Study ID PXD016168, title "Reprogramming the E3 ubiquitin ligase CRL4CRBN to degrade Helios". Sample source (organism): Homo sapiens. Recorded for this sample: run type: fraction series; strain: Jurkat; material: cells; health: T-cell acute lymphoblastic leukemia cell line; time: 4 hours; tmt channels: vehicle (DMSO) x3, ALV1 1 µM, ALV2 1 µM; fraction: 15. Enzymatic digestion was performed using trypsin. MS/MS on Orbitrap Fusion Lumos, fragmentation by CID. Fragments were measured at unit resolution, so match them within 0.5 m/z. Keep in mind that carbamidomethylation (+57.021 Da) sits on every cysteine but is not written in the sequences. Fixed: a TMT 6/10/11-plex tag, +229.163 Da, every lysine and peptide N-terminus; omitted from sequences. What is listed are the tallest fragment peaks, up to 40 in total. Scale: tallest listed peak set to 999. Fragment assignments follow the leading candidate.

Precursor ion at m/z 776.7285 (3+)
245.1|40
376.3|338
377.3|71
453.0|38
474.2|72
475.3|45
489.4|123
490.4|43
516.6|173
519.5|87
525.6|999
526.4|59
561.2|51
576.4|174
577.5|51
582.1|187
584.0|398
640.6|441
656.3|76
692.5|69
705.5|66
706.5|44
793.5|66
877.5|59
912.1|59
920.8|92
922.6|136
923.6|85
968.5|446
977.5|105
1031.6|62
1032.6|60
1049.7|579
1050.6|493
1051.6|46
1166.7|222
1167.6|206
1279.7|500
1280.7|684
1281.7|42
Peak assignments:
  376.3 y1
  377.3 y1+i
  489.4 y2
  490.4 y2+i
  519.5 b7^2
  525.6 y7^2
  576.4 y3
  577.5 y3+i
  582.1 y8^2
  584.0 b8^2
  640.6 b9^2
  692.5 b4
  705.5 y4
  793.5 b5
  920.8 b14^2
  922.6 b6
  923.6 b6+i
  968.5 y15^2
  1031.6 y7-18
  1049.7 y7
  1050.6 y7+i
  1166.7 b8
  1167.6 b8+i
  1279.7 b9
Likeliest peptide: YADLTEDQ[Deamidated]LPSCESLK [0.95]
Mods: deamidation on Q8 | Protein: Phosphoglycerate mutase 1 (PGAM1, P18669) | Location: 142-157 | Taxon: Homo sapiens | Order taken from the database: A2-L4, P10-C12